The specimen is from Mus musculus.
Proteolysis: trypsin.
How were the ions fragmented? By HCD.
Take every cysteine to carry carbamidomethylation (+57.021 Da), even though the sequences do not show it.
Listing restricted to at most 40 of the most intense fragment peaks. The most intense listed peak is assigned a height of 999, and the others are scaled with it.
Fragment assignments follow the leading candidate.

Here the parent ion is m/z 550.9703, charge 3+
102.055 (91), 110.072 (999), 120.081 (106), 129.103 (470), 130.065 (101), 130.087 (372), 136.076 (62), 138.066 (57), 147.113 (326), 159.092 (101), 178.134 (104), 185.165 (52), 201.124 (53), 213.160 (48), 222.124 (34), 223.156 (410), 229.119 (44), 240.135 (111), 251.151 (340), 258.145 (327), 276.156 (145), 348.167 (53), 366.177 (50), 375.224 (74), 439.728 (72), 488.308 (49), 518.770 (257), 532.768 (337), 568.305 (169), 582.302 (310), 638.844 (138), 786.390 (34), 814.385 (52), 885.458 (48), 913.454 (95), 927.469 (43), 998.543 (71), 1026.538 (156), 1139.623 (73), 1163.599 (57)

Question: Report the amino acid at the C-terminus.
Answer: Residue: lysine (K).

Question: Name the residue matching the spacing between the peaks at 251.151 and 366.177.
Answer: The match is aspartate (D): gap 115.026, residue mass 115.027.

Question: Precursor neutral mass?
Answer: 1649.889 Da, the result of (m/z minus 1.00728) times 3.

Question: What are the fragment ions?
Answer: 147.113 -> y1 | 276.156 -> y2 | 375.224 -> y3 | 488.308 -> y4 | 251.151 -> b2 | 366.177 -> b3 | 240.135 -> b4++ | 439.728 -> b7++ | 532.768 -> b8++ | 1163.599 -> b9 | 582.302 -> b9++ | 638.844 -> b10++ | 129.103 -> y1-H2O | 130.087 -> y1-NH3 | 258.145 -> y2-H2O | 348.167 -> b3-H2O | 223.156 -> a2 | 185.165 -> internal-VL-CO | 201.124 -> internal-LD-CO | 213.160 -> internal-VL | 229.119 -> internal-LD | 102.055 -> imm E | 110.072 -> imm H | 159.092 -> imm W

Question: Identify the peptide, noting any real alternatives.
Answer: HLDLERNWVLVEK (confidence 0.99)